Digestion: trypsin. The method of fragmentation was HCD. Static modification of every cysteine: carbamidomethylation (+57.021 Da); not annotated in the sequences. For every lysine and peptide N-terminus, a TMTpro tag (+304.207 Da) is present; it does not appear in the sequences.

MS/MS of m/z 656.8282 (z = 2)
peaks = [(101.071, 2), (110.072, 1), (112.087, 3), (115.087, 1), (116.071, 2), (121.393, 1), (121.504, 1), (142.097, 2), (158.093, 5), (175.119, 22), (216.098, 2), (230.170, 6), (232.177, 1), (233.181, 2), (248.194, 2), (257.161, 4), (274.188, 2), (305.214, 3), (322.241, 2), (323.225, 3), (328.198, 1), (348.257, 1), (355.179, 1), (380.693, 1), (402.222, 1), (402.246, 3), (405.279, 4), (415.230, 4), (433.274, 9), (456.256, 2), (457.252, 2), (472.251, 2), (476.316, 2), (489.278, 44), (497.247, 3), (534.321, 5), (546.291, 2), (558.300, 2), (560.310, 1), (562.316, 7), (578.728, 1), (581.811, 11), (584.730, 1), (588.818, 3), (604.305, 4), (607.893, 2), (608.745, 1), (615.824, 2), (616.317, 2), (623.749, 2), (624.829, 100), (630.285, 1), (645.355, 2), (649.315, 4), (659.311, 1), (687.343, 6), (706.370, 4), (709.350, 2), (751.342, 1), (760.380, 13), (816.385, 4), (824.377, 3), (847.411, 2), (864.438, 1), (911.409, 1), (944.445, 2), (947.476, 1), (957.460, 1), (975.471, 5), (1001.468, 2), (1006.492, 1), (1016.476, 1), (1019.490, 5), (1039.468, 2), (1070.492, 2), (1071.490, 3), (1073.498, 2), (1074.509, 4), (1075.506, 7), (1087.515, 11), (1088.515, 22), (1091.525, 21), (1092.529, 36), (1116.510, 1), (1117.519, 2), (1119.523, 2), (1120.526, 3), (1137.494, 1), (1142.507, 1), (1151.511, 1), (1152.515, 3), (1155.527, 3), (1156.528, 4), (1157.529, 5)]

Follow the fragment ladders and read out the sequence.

Charge 2+ and m/z 656.8282 put the neutral mass of the precursor at 1311.642 Da.

y series from the C-terminal end, starting value H2O + H+ (19.018):
y1 175.119: +156.101 = R
y2 274.188: +99.069 = V
y3 402.246: +128.058 = Q
y4 489.278: +87.032 = S
y5 604.305: +115.027 = D
y6 751.342: +147.037 = M(+15.99)
Remaining mass between the last y ion and MH+: 561.31 = a gap that could be A + W, or C(+57.02) + P, or E + Q, after taking off the terminal +304.21

Starting from a proton (1.007), the b series reads from the N-terminus:
b1 433.274: +432.267 = Q with the terminal +304.21
b2 562.316: +129.042 = E
b3 709.350: +147.034 = M(+15.99)
b4 824.377: +115.027 = D
b5 911.409: +87.032 = S
b6 1039.468: +128.059 = Q
Mass difference, last b ion to MH+ minus H2O: 255.17 = a gap that could be R + V

The matched peptide is QEM(ox)DSQVR, calculated mass 1311.641 Da.

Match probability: 0.99
Ion assignments:
- imm Q, 101.07
- imm R-NH3, 112.09
- y1-NH3, 158.09
- y1, 175.12
- y2-NH3, 257.16
- y2, 274.19
- tag ion, 305.21
- y3, 402.25
- a1, 405.28
- b1, 433.27
- y4-NH3, 472.25
- y4, 489.28
- a2, 534.32
- b2, 562.32
- y5, 604.31
- precursor-CH4SO 2+, 624.83
- b3-CH4SO, 645.36
- y6-CH4SO, 687.34
- b3, 709.35
- y6, 751.34
- b4-CH4SO, 760.38
- y7-CH4SO, 816.39
- b4, 824.38
- b5-CH4SO, 847.41
- b5, 911.41
- b6-CH4SO, 975.47
- b6, 1039.47
- b7-H2O, 1120.53